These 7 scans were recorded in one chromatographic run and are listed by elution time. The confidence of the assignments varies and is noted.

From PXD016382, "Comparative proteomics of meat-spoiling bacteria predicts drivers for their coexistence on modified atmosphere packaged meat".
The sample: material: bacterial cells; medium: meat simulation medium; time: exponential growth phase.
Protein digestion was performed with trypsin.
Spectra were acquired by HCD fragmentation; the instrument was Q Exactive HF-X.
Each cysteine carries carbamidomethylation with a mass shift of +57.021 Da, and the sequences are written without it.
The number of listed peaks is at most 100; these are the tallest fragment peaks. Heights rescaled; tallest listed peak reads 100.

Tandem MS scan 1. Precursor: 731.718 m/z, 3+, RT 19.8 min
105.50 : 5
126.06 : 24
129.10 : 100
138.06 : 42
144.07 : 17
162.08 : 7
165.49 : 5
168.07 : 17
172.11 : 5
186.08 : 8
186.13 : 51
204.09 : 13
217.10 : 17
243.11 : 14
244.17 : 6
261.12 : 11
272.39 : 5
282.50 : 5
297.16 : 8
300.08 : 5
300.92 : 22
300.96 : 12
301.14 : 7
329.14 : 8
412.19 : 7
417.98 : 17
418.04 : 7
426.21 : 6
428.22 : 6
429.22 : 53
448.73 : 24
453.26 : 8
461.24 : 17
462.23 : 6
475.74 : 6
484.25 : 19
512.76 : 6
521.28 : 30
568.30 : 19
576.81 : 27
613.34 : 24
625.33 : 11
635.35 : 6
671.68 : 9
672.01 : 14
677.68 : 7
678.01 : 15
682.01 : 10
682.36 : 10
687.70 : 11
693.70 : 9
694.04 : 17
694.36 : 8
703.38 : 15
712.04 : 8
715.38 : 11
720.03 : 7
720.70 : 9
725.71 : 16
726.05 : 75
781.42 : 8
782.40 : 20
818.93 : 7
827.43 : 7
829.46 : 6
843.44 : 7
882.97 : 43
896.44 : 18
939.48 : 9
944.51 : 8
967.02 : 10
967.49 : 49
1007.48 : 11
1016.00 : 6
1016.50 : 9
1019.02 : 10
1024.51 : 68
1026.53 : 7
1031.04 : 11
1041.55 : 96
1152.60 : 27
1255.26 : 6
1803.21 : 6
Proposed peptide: RPAQSGGQNAGKPTQTGKPAQN (0.99)
Monoisotopic mass: 2192.1046 Da
Peak identities: 1041.55 [y(10)]; 726.05 [p-NH3^3]; 1024.51 [b(11)]; 429.22 [y(4)]; 186.13 [GK internal]; 967.49 [b(10)]; 882.97 [b(18)^2]; 521.28 [y(10)^2]; 1152.60 [b(12)]; 576.81 [b(12)^2]; 448.73 [b(9)^2]; 613.34 [PTQTGK internal]; 782.40 [b(8)]; 568.30 [b(12)-NH3^2]; 484.25 [b(10)^2]; 896.44 [b(9)]; 725.71 [p-H2O^3]; 243.11 [y(2)-H2O]; 625.33 [b(13)^2]; 261.12 [y(2)]; 715.38 [y(7)]; 1007.48 [b(11)-NH3]; 1031.04 [b(21)^2]; 1019.02 [y(21)^2]; 967.02 [b(20)^2]; 939.48 [a(10)]; 297.16 [PAQ internal]; 453.26 [b(4)]; 827.43 [y(17)^2]; 843.44 [y(8)]; 412.19 [y(4)-NH3]; 818.93 [b(17)^2]; 512.76 [y(10)-NH3^2]; 428.22 [PTQT internal]

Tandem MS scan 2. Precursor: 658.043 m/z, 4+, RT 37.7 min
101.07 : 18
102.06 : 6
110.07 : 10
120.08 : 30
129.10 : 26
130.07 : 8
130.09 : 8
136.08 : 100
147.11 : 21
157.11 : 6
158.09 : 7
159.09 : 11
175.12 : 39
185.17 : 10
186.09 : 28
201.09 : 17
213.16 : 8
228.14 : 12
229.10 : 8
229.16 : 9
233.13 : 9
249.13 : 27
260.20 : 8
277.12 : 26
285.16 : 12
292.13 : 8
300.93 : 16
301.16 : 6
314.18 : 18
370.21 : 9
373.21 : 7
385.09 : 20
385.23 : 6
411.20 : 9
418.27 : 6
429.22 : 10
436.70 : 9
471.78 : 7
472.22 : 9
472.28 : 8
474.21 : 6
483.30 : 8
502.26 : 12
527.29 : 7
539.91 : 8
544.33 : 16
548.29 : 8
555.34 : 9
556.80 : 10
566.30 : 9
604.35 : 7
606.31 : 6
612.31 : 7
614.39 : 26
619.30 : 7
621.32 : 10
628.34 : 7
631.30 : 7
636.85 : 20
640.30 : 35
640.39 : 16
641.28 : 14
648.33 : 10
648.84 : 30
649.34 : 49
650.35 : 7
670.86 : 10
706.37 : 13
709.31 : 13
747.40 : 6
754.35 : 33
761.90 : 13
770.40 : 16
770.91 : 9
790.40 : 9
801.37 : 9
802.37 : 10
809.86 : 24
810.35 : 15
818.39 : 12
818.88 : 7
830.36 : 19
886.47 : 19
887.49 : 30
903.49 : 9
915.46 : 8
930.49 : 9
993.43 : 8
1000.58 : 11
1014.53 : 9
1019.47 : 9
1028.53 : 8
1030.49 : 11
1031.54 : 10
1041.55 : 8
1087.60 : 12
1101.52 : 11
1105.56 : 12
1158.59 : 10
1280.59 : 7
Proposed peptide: KNNDWN(deam)GYQGGNPYSNHDFGNTK with an M+1 precursor (0.75)
Peak identities: 136.08 [immonium Y]; 640.30 [y(11)^2]; 754.35 [y(14)^2]; 120.08 [immonium F]; 129.10 [y(1)-H2O]; 809.86 [y(15)-NH3^2]; 147.11 [y(1)]; 830.36 [b(7)]; 101.07 [immonium Q]; 641.28 [b(5)-NH3]; 818.39 [y(7)]; 159.09 [immonium W]; 802.37 [y(7)-NH3 M+1]; 110.07 [immonium H]; 801.37 [y(7)-NH3]; 1019.47 [y(9)]; 566.30 [y(5)]; 472.22 [b(4)]; 548.29 [y(5)-H2O]; 229.10 [GGN internal]; 993.43 [b(8)]; 130.09 [y(1)-NH3]; 631.30 [y(11)-H2O^2]

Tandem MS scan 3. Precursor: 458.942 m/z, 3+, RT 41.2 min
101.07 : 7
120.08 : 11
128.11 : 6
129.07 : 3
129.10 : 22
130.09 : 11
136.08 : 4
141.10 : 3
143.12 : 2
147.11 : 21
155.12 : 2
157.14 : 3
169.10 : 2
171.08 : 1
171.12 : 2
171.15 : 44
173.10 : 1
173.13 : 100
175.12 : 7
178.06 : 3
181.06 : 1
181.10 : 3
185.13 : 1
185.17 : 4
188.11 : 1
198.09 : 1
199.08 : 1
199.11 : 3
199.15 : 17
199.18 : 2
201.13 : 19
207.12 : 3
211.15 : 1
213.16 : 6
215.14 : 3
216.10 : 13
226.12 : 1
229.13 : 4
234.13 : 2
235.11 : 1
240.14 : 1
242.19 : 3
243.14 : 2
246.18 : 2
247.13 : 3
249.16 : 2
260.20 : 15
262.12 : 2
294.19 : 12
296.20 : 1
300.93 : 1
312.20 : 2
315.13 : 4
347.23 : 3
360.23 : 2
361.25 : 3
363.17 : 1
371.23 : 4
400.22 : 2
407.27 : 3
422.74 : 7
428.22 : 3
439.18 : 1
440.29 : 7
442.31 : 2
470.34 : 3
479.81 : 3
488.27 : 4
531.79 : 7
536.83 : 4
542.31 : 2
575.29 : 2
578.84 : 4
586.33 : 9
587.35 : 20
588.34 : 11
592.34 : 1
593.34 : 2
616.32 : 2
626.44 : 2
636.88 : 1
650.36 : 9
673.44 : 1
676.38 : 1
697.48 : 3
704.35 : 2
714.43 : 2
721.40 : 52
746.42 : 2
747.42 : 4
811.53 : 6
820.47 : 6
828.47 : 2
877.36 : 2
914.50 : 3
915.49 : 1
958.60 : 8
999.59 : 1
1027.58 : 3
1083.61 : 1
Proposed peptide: TVTNFNARPLLK with an M+1 precursor (0.99)
Monoisotopic mass: 1372.7827 Da
Peak identities: 173.13 [a(2)]; 129.10 [y(1)-H2O]; 147.11 [y(1)]; 587.35 [y(10)^2]; 201.13 [b(2)]; 260.20 [y(2)]; 130.09 [y(1)-NH3]; 120.08 [immonium F]; 958.60 [y(8)]; 811.53 [y(7)]; 578.84 [y(10)-NH3^2]; 536.83 [y(9)^2]; 479.81 [y(8)^2]; 697.48 [y(6)]; 470.34 [y(4)]; 242.19 [y(2)-H2O]; 626.44 [y(5)]; 363.17 [TNF internal]; 636.88 [y(11)^2]

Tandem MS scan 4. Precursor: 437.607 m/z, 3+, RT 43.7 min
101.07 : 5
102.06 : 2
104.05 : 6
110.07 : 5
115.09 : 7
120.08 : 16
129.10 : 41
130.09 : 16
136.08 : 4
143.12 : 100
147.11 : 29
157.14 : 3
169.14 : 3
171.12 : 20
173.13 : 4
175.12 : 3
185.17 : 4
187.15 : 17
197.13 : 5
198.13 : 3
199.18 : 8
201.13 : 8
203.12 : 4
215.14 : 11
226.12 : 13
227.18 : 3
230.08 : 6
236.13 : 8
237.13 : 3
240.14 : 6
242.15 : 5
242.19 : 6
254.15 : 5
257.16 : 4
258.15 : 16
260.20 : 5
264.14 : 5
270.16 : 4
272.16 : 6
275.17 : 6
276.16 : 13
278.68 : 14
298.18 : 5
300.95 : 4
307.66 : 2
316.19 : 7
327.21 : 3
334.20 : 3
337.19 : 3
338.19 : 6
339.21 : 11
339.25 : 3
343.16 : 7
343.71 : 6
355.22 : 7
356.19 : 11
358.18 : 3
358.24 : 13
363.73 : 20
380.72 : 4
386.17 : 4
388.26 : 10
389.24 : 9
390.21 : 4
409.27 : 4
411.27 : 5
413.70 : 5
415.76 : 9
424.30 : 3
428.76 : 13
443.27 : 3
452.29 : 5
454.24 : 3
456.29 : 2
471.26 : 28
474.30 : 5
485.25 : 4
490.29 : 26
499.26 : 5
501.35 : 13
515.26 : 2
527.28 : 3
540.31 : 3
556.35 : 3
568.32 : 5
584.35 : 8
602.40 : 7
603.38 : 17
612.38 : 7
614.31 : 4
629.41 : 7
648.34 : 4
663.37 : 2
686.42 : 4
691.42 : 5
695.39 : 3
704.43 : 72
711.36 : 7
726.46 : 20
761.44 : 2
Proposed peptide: LKNDIPQLLQK with an M+1 precursor (0.99)
Monoisotopic mass: 1308.7765 Da
Peak identities: 129.10 [y(1)-H2O]; 147.11 [y(1)]; 471.26 [b(4)]; 726.46 [y(6)]; 363.73 [y(6)^2]; 130.09 [y(1)-NH3]; 258.15 [y(2)-NH3]; 501.35 [y(4)]; 339.21 [b(3)-NH3]; 388.26 [y(3)]; 236.13 [b(4)^2]; 584.35 [b(5)]; 612.38 [y(5)-NH3]; 343.16 [NDI internal]; 629.41 [y(5)]; 355.22 [y(6)-NH3^2]; 275.17 [y(2)]; 242.19 [b(2)]; 101.07 [immonium Q]; 452.29 [IPQL internal]; 257.16 [y(2)-H2O]; 443.27 [a(4)]; 358.18 [KND internal]; 556.35 [a(5)]; 454.24 [b(4)-NH3]

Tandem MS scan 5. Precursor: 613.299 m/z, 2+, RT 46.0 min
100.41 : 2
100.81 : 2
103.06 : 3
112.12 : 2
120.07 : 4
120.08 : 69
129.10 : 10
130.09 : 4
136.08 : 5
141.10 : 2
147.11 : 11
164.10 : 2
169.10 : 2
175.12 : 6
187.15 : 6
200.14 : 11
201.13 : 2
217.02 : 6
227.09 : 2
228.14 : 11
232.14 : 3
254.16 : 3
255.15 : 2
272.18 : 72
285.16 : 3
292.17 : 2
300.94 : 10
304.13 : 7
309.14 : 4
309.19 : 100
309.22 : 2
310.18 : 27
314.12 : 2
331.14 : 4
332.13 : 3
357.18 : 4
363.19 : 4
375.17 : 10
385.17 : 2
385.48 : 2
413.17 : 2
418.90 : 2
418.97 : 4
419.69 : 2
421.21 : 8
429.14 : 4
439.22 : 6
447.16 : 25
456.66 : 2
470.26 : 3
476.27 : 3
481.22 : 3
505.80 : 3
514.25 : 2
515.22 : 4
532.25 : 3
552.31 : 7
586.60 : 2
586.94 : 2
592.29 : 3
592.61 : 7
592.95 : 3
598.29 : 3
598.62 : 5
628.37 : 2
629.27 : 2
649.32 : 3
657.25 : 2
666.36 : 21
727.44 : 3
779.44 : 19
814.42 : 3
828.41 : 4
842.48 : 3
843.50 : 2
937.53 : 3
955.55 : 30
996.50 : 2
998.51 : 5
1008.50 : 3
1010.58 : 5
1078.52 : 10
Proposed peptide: FN(-nh3)SDINLEYK (0.70)
Peak identities: 120.08 [immonium F]; 310.18 [y(2)]; 447.16 [b(4)]; 666.36 [y(5)]; 779.44 [y(6)]; 147.11 [y(1)]; 129.10 [y(1)-H2O]; 1078.52 [y(9)]; 421.21 [y(3)-H2O]; 552.31 [y(4)]; 304.13 [a(3)]; 439.22 [y(3)]; 136.08 [immonium Y]; 130.09 [y(1)-NH3]; 429.14 [b(4)-H2O]; 470.26 [INLE internal]; 332.13 [b(3)]; 649.32 [y(5)-NH3]; 314.12 [b(3)-H2O]; 292.17 [y(2)-H2O]

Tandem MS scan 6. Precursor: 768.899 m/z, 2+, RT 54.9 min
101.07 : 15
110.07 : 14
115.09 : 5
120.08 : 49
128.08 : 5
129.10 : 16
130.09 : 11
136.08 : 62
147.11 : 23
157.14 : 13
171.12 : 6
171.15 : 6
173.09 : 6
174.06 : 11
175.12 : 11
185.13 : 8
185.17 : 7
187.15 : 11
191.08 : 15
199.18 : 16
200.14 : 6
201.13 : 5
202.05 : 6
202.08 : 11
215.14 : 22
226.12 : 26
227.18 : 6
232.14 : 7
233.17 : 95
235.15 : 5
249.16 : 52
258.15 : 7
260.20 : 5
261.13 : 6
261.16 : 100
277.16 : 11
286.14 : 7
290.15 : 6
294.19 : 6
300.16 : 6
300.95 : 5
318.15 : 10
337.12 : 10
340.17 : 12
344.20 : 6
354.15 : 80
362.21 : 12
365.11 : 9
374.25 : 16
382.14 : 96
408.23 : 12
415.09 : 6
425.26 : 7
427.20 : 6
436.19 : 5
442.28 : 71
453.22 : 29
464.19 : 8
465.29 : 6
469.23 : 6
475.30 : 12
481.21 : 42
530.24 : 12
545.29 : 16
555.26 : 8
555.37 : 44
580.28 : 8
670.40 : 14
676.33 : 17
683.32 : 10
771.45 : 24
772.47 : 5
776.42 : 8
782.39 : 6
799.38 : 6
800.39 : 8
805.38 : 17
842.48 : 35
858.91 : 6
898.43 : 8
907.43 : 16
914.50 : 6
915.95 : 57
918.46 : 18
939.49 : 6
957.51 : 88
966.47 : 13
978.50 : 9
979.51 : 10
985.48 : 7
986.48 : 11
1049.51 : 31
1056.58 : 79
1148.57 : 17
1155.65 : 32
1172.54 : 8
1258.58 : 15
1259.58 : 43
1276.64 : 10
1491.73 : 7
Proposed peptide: W(diox)YVVDATDIPLGR (0.90)
Monoisotopic mass: 1535.7620 Da
Peak identities: 382.14 [b(2)]; 957.51 [y(9)]; 354.15 [a(2)]; 1056.58 [y(10)]; 442.28 [y(4)]; 136.08 [immonium Y]; 555.37 [y(5)]; 481.21 [b(3)]; 842.48 [y(8)]; 1155.65 [y(11)]; 453.22 [a(3)]; 771.45 [y(7)]; 191.08 [a(1)]; 670.40 [y(6)]; 362.21 [YVV internal]; 175.12 [y(1)]; 580.28 [b(4)]; 232.14 [y(2)]; 425.26 [y(4)-NH3]; 286.14 [VDA internal]; 939.49 [y(9)-H2O]

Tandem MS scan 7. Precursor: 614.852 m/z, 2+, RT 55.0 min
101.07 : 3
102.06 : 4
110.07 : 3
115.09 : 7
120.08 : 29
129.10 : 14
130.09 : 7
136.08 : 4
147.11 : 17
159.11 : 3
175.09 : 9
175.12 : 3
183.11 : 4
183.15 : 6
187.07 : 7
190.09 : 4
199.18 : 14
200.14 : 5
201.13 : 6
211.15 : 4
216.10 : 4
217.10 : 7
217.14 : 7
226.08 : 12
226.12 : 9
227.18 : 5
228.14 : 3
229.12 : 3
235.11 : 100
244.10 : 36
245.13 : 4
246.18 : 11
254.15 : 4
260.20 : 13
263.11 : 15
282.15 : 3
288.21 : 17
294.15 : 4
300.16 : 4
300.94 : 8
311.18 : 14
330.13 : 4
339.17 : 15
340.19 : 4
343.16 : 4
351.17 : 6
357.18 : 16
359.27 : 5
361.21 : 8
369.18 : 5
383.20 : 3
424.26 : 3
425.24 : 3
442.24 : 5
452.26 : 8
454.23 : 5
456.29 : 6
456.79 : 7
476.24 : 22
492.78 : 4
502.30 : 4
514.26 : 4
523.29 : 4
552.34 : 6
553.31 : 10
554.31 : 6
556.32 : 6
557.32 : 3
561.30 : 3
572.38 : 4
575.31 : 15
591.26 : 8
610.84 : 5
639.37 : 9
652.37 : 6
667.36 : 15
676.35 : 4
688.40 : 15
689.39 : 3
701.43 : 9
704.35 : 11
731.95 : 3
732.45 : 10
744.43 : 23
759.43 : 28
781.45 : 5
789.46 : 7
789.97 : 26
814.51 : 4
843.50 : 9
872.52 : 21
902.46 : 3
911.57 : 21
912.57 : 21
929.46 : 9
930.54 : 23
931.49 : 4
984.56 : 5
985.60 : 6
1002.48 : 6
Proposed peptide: ENILALVN(deam)DVK (0.99)
Monoisotopic mass: 1227.6711 Da
Peak identities: 244.10 [b(2)]; 759.43 [y(7)]; 476.24 [y(4)]; 872.52 [y(8)]; 147.11 [y(1)]; 357.18 [b(3)]; 339.17 [b(3)-H2O]; 688.40 [y(6)]; 575.31 [y(5)]; 129.10 [y(1)-H2O]; 226.08 [b(2)-H2O]; 246.18 [y(2)]; 452.26 [b(4)-H2O]; 361.21 [y(3)]; 130.09 [y(1)-NH3]; 985.60 [y(9)]; 102.06 [a(1)]; 330.13 [VN(deam)D internal]; 523.29 [b(5)-H2O]; 216.10 [a(2)]